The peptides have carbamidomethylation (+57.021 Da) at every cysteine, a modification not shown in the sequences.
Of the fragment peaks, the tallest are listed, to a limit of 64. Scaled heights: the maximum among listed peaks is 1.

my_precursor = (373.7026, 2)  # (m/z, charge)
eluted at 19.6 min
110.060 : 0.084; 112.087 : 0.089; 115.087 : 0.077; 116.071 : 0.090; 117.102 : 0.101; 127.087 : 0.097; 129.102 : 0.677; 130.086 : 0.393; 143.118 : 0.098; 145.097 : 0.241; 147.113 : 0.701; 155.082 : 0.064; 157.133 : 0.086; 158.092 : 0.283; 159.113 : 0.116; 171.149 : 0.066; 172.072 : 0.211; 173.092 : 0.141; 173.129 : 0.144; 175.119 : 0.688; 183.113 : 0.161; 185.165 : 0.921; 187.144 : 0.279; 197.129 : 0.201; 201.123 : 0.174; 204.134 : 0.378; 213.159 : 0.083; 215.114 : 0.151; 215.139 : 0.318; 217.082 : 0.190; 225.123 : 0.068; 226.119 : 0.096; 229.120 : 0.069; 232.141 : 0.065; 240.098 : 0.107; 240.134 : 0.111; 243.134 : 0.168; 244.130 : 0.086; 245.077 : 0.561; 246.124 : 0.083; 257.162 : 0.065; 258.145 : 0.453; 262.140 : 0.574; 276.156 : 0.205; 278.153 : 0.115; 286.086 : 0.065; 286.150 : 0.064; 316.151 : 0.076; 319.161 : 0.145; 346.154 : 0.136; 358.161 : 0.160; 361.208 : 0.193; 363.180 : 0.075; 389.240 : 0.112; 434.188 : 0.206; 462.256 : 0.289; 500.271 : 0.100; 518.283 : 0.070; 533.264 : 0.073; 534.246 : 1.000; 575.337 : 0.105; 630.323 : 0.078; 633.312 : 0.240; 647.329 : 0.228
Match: VIGNMGR [highly likely]
Modified residues: none
Calculated monoisotopic mass: 745.3905 Da
Mass error: +0.2 ppm
Matched intensity: 27%
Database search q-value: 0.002
From protein: Apolipoprotein B-100 (Apob, E9Q414)
Peak identities:
y5 534.246
a2 185.165
y1 175.119
y1-17 158.092
y6 647.329
y2-17 215.114
y3-17 346.154
R-17 immonium 112.087
b2 213.159
y3 363.180
y2 232.141

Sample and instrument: Species: Mus musculus. The digesting enzyme was trypsin. Data were collected with HCD fragmentation on LTQ Orbitrap Elite.